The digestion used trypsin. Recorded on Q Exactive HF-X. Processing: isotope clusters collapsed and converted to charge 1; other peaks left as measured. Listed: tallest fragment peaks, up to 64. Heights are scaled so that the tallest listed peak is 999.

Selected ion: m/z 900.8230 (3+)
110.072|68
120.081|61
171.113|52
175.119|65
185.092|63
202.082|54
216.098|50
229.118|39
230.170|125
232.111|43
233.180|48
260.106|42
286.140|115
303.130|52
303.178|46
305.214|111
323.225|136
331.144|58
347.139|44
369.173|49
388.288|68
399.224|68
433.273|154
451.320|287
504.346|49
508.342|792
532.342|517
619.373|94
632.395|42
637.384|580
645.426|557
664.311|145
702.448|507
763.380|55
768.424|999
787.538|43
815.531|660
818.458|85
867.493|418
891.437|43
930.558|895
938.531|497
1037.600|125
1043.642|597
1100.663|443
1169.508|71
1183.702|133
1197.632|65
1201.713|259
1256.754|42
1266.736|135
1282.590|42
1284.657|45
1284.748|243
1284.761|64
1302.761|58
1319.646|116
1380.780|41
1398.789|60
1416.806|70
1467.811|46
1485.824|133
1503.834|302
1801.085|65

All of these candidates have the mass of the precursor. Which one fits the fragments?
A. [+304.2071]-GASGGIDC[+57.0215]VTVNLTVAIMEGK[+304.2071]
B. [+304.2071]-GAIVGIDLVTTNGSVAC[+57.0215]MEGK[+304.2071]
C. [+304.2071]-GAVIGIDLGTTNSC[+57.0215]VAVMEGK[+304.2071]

Option: C; peptide: [+304.2071]-GAVIGIDLGTTNSC[+57.0215]VAVMEGK[+304.2071].

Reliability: 0.99
Peak assignments: [(171.113, "internal AV"), (202.082, "internal NS"), (216.098, "internal TN"), (229.118, "internal ID"), (232.111, "internal C[+57.0215]V-CO"), (260.106, "internal C[+57.0215]V"), (286.140, "internal GID"), (303.130, "internal TNS"), (305.214, "cleaved tag"), (331.144, "internal C[+57.0215]VA"), (347.139, "internal SC[+57.0215]V"), (399.224, "internal IGID"), (433.273, "b2"), (451.320, "y1"), (504.346, "a3"), (508.342, "y2"), (532.342, "b3"), (619.373, "y3-H2O"), (637.384, "y3"), (645.426, "b4"), (702.448, "b5"), (768.424, "y4"), (787.538, "a6"), (815.531, "b6"), (867.493, "y5"), (930.558, "b7"), (938.531, "y6"), (1037.600, "y7"), (1043.642, "b8"), (1100.663, "b9"), (1183.702, "b10-H2O"), (1197.632, "y8"), (1201.713, "b10"), (1284.657, "y9"), (1284.748, "b11-H2O"), (1302.761, "b11"), (1398.789, "b12-H2O"), (1416.806, "b12"), (1485.824, "b13-H2O"), (1503.834, "b13")]